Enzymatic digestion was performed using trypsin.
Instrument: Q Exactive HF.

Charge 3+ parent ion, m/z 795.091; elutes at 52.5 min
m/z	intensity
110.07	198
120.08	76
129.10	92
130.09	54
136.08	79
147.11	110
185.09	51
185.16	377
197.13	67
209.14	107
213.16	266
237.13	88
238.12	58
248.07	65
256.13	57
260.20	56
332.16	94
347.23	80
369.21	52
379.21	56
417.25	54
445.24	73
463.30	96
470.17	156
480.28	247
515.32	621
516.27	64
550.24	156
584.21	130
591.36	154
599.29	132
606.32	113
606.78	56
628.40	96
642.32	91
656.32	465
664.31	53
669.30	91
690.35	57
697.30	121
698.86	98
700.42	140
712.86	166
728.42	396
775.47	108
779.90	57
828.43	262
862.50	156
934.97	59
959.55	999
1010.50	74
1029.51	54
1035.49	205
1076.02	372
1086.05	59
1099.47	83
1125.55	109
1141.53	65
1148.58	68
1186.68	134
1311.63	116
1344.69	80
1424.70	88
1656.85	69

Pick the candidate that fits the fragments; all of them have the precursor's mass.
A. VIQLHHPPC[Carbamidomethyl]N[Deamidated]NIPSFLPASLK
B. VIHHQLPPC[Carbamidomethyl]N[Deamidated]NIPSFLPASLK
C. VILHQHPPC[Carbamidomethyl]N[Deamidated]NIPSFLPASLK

C; VILHQHPPC[Carbamidomethyl]N[Deamidated]NIPSFLPASLK.

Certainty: 95%
Ion assignments: imm H = 110.07, imm F = 120.08, y1-H2O = 129.10, y1-NH3 = 130.09, y1 = 147.11, PS internal = 185.09, a2 = 185.16, b2 = 213.16, PAS-H2O internal = 238.12, PAS internal = 256.13, y2 = 260.20, PSF internal = 332.16, y3 = 347.23, LPAS internal = 369.21, LHQ internal = 379.21, IPSF internal = 445.24, b4 = 463.30, PPC[Carbamidomethyl]N[Deamidated] internal = 470.17, y9^2 = 480.28, y5 = 515.32, LHQH internal = 516.27, PPC[Carbamidomethyl]N[Deamidated]N internal = 584.21, b5 = 591.36, b10^2 = 599.29, y6 = 628.40, b11^2 = 656.32, PPC[Carbamidomethyl]N[Deamidated]NI internal = 697.30, a6 = 700.42, b12^2 = 712.86, b6 = 728.42, y7 = 775.47, y14^2 = 779.90, y15^2 = 828.43, y8 = 862.50, b16^2 = 934.97, y9 = 959.55, b18-NH3^2 = 1010.50, y18^2 = 1029.51, y19^2 = 1086.05, y11 = 1186.68, b11 = 1311.63, b12 = 1424.70